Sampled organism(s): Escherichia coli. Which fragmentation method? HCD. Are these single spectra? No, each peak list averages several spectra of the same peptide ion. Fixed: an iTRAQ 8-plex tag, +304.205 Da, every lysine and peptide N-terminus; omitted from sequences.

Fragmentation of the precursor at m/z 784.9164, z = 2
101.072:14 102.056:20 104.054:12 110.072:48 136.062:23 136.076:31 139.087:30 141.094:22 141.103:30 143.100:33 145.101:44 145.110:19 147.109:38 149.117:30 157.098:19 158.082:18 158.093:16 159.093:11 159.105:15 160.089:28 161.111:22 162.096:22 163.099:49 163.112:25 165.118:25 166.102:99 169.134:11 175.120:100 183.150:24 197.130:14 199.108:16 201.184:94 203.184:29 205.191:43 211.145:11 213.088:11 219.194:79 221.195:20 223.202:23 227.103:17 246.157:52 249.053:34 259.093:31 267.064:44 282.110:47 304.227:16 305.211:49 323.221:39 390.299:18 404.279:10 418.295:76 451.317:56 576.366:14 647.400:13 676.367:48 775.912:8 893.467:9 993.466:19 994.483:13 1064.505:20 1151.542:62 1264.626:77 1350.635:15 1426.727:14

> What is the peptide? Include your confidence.
LSAAMDTVTEAR
Estimated probability: 99%

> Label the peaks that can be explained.
imm. E at 102.056; imm. M at 104.054; y(1)-NH3 at 158.093; y(1) at 175.120; y(2) at 246.157; tag ion at 305.211; a(1) at 390.299; b(1) at 418.295; b(3) at 576.366; b(4) at 647.400; y(6) at 676.367; p-H2O++ at 775.912; b(6) at 893.467; y(9) at 993.466; y(9) 13C at 994.483; y(10) at 1064.505; y(11) at 1151.542

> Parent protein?
Inosine-5'-monophosphate dehydrogenase (guaB, P0ADG7), residues 45 to 56.

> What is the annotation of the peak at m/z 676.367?
The identity of the m/z 676.367 peak is y(6): the last 6 residues (TVTEAR), charge 1+.

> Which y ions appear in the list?
y1, y2, y6, y9, y10 and y11.

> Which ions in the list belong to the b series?
b1, b3, b4 and b6.